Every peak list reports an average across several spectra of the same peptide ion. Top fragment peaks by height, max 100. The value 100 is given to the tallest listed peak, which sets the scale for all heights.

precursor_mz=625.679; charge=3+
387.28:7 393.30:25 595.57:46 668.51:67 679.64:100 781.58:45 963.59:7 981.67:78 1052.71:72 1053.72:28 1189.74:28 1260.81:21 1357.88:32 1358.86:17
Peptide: YGSLPPAHASLLTAHLAR
Probability correct: 0.90
Lower-ranked matches: none in contention
Chemical formula: C85H135N25O23; Intensity explained: 98%; Protein: HMG-Y-related protein A (HMGIY2, Q9FYS5); Position in protein: 45-62; Taxon: Zea mays
Interpreted peaks: y6 = 668.51, y7 = 781.58, y9 = 981.67, y10 = 1052.71, y11 = 1189.74, y11++ = 595.57, y12 = 1260.81, y13 = 1357.88, y13++ = 679.64, a4 = 393.30, y10 isotope = 1053.72, y13 isotope = 1358.86

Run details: The sample comes from Zea mays. Method used for fragmentation: HCD. Fragment masses are of low resolution, good to about 0.5 m/z.